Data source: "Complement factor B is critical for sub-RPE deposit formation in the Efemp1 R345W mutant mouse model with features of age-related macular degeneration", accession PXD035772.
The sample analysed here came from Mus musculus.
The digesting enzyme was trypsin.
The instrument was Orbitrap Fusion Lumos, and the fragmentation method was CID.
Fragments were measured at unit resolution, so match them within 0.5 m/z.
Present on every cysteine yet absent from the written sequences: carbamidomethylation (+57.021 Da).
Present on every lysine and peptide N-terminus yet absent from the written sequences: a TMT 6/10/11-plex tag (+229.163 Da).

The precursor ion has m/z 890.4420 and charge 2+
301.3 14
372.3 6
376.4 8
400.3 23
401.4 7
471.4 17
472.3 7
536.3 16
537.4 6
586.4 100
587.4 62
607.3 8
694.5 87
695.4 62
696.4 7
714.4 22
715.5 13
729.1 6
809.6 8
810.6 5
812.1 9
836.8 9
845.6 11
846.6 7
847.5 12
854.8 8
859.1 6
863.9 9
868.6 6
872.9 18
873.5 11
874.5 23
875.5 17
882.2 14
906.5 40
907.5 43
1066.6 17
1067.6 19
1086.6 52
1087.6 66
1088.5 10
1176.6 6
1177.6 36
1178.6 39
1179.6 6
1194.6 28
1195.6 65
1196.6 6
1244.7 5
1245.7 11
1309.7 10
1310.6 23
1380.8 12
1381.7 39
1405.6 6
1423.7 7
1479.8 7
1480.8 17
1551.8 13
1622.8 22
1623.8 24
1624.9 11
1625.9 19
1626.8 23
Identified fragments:
ion	m/z
b1	301.3
a2	372.3
y1	376.4
b2	400.3
b2 13C	401.4
b3	471.4
b3 13C	472.3
y2	536.3
y2 13C	537.4
b4	586.4
y3	607.3
y4	694.5
b5	714.4
b5 13C	715.5
y5	809.6
y5 13C	810.6
b6	874.5
y6	906.5
y7	1066.6
b8	1086.6
y8-H2O	1176.6
y8-NH3	1177.6
y8	1194.6
b10	1244.7
y9	1309.7
y10	1380.8
y11	1479.8
Call: AVADQCPDSACK (99%)
Precursor error: -0.1 ppm | Intensity explained: 44% | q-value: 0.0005 | Source protein: Catenin alpha-2 (Ctnna2, Q61301) | Protein positions: 761-772 | Species: Mus musculus | Observed mass: 1778.869 Da | Residues the ladder does not order: none